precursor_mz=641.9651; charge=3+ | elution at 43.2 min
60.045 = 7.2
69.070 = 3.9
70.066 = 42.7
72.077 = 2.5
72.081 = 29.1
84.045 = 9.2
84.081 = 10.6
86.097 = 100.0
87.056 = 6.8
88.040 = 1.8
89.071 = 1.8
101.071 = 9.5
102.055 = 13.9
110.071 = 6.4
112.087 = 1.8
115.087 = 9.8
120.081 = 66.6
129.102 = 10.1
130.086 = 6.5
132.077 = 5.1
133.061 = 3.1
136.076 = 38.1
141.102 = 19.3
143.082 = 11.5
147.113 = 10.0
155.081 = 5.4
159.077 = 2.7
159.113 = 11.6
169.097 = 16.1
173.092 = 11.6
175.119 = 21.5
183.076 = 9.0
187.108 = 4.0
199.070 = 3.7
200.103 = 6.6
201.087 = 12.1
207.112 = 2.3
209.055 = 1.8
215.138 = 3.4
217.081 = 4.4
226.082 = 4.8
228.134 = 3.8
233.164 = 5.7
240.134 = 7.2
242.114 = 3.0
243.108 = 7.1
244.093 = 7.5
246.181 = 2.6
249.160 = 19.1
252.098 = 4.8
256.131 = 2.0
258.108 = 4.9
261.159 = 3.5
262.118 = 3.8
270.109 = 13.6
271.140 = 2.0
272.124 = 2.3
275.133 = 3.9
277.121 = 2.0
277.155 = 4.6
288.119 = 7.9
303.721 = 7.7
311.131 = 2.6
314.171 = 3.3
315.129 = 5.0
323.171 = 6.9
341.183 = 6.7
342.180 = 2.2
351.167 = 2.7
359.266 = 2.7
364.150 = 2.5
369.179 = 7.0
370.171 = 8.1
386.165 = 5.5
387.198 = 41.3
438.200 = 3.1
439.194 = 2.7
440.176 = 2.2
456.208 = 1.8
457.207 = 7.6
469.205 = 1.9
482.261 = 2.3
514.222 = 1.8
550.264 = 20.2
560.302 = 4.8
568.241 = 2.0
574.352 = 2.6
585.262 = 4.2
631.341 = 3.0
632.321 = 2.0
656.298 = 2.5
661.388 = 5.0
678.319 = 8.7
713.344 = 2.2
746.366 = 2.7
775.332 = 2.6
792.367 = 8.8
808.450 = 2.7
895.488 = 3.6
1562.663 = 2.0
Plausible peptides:
- AADQAQASEFINQYPDR - 99%
Modified residues: none
Formula: C82H122N24O30
Intensity explained: 60%
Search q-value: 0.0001
Observed mass: 1922.873 Da
Stretches of unproven order: S8-I11, P15-D16
Annotation:
60.045,immonium S
70.066,immonium P
84.045,immonium E-H2O
86.097,immonium L/I
87.056,immonium N
88.040,immonium D
101.071,immonium Q
102.055,immonium E
112.087,immonium R-NH3
115.087,a2+
120.081,immonium F
136.076,immonium Y
143.082,b2+
159.077,int. AS
175.119,y1+
199.070,int. SE-H2O
200.103,int. QA
217.081,int. SE
228.134,int. IN
233.164,int. FI-CO
243.108,int. NQ
244.093,int. DQ
258.108,b3+
261.159,int. FI
271.140,int. AQA
315.129,int. ADQ
364.150,int. SEF
370.171,y3-NH3+
386.165,b4+
387.198,y3+
439.194,b5-H2O+
440.176,b5-NH3+
457.207,b5+
550.264,y4+
568.241,b6-NH3+
585.262,b6+
656.298,b7+
678.319,y5+
775.332,y6-NH3+
792.367,y6+
Another precursor seems to contribute: EASVSFSSQIVK [z=2] - y1+ 147.113, b2+ 201.087, y2+ 246.181, b3+ 288.119, y3+ 359.266, y5+ 574.352, y6+ 661.388, y8+ 895.488

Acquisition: Biological source: Fructobacillus tropaeoli. Sample details: strain: CRL 2034; material: cell-free extract; medium: MRSf; time: 24 h growth; extract: size-exclusion chromatography selenium peak fraction, trypsin digest. The peptides result from digestion with trypsin. Spectra from Q Exactive HF, fragmentation method HCD.